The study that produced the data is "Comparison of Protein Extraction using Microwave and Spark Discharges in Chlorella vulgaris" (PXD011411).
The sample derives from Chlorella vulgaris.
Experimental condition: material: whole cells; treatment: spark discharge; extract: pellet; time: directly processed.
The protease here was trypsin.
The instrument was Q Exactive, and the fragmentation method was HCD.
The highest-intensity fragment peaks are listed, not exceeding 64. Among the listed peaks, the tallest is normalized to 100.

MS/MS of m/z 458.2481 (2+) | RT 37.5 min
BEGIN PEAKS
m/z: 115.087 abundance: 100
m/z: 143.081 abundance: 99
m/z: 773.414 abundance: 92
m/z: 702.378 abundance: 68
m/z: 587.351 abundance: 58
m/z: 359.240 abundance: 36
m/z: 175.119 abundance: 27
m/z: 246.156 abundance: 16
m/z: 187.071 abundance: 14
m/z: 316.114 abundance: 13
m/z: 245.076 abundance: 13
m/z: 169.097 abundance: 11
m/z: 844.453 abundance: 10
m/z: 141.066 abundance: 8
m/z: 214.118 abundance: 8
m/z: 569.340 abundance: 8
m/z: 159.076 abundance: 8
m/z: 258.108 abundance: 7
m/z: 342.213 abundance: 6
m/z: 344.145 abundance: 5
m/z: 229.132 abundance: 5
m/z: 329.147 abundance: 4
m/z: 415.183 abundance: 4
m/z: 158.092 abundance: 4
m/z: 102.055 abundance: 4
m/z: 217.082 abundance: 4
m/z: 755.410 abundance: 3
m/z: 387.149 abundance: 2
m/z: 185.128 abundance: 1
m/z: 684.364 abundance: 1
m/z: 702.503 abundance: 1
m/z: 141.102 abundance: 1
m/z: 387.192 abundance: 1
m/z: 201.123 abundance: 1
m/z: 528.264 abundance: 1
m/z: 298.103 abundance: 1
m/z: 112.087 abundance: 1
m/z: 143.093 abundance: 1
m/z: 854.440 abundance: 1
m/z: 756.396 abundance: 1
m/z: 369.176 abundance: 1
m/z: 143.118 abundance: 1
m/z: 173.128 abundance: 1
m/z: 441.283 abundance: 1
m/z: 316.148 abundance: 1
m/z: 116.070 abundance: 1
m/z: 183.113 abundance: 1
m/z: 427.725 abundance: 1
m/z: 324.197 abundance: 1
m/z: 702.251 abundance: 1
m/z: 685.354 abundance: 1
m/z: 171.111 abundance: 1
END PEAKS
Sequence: AAADEVLAR (prob. 0.99)
PTMs: none | Mass error: -0.5 ppm | Cleavages seen: 7 of 8 | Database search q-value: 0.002 | Protein: Uncharacterized protein (D9Q98_001600, A0A9D4TUM8) | Residues: 143-151 | Taxon: Chlorella vulgaris | Measured neutral mass: 914.482 Da | Order not shown by the fragments: E5-V6
Explained peaks:
| m/z | ion |
|---|---|
| 102.055 | imm. E |
| 112.087 | imm. R-NH3 |
| 115.087 | a2 |
| 143.081 | b2 |
| 158.092 | y1-NH3 |
| 159.076 | int. AD-CO |
| 175.119 | y1 |
| 185.128 | int. LA |
| 187.071 | int. AD |
| 214.118 | b3 |
| 217.082 | int. DE-CO |
| 229.132 | y2-NH3 |
| 245.076 | int. DE |
| 246.156 | y2 |
| 258.108 | int. AAD |
| 298.103 | int. ADE-H2O |
| 316.114 | int. ADE |
| 329.147 | b4 |
| 342.213 | y3-NH3 |
| 344.145 | int. DEV |
| 359.240 | y3 |
| 387.149 | int. AADE |
| 415.183 | int. ADEV |
| 441.283 | y4-NH3 |
| 569.340 | y5-H2O |
| 587.351 | y5 |
| 684.364 | y6-H2O |
| 685.354 | y6-NH3 |
| 702.378 | y6 |
| 755.410 | y7-H2O |
| 773.414 | y7 |
| 844.453 | y8 |